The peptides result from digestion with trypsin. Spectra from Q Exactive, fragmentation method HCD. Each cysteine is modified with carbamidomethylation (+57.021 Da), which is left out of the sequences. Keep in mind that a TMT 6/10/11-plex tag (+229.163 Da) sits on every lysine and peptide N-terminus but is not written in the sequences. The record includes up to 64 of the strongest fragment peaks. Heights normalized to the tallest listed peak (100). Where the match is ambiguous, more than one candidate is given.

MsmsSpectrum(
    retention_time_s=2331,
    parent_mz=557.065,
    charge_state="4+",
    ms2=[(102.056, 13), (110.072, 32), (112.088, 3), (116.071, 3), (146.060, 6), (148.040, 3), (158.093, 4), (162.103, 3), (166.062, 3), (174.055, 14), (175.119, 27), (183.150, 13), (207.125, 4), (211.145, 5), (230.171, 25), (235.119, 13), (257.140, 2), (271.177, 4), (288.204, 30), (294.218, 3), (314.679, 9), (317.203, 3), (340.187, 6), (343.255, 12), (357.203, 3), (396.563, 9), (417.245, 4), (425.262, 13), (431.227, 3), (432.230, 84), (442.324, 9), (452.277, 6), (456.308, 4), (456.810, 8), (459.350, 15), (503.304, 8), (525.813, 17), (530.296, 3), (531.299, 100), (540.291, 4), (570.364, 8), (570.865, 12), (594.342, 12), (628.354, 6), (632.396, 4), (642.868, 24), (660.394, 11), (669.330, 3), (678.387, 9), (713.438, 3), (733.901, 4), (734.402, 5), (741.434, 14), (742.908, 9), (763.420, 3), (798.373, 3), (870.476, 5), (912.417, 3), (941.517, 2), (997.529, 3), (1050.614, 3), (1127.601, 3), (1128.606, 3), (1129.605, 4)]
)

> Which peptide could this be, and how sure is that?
{"SDVPIQ[Deamidated]APHFKEELR": 0.99}

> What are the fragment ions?
175.12 (y1) | 288.20 (y2) | 417.25 (y3) | 452.28 (y5^2) | 1050.61 (y6) | 525.81 (y6^2) | 594.34 (y7^2) | 396.56 (y7^3) | 642.87 (y8^2) | 678.39 (y9^2) | 742.91 (y10^2) | 317.20 (b1) | 432.23 (b2) | 531.30 (b3) | 628.35 (b4) | 741.43 (b5) | 870.48 (b6) | 941.52 (b7) | 158.09 (y1-17) | 271.18 (y2-17) | 733.90 (y10-18^2) | 503.30 (a3) | 713.44 (a5) | 183.15 (PI-28 internal) | 207.13 (PH-28 internal) | 211.15 (PI internal) | 235.12 (PH internal) | 340.19 (PIQ[Deamidated] internal) | 763.42 (FKEE internal) | 997.53 (PHFKEE internal) | 102.06 (imm(E)) | 110.07 (imm(H)) | 112.09 (imm(R-17)) | 230.17 (cleaved tag) | 734.40 (y10-18^2 iso1)

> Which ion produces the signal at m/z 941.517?
The annotation at m/z 941.517 is b7, which stands for the first 7 residues (SDVPIQA), charge 1+.

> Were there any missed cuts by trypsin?
Missed after K11; count 1.

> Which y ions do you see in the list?
y1, y2, y3, y5, y6, y7, y8, y9 and y10.

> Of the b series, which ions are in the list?
b1, b2, b3, b4, b5, b6 and b7.